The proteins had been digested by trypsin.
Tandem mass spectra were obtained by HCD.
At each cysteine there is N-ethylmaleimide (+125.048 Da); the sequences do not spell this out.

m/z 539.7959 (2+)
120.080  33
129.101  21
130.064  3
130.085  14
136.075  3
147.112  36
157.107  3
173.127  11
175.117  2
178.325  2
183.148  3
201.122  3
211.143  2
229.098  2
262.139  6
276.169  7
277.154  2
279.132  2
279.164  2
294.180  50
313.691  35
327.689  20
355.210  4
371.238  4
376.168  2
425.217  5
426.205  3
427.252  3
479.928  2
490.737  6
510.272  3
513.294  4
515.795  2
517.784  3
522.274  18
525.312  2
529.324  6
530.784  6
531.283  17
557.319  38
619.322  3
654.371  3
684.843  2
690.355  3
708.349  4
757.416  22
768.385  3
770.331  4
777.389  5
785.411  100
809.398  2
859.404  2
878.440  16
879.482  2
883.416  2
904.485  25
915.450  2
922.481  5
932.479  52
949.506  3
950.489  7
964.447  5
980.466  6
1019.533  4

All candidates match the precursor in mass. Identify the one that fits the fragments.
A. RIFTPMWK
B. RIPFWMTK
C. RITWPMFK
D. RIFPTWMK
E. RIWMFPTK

Choose C, RITWPMFK. Matched b and y ions per candidate: 4 for A, 4 for B, 14 for C, 4 for D and 4 for E.

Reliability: 99%
Peak assignments: F immonium at 120.080, y1-H2O at 129.101, y1-NH3 at 130.085, y1 at 147.112, internal-PM at 229.098, y2-H2O at 276.169, y2-NH3 at 277.154, b4++ at 279.164, y2 at 294.180, b5++ at 327.689, b3 at 371.238, internal-PMF at 376.168, y3 at 425.217, y4 at 522.274, a4 at 529.324, precursor-H2O++ at 530.784, precursor-NH3++ at 531.283, b4 at 557.319, b5 at 654.371, y5 at 708.349, a6 at 757.416, b6-NH3 at 768.385, b6 at 785.411, y6 at 809.398, a7 at 904.485, b7-NH3 at 915.450, y7 at 922.481, b7 at 932.479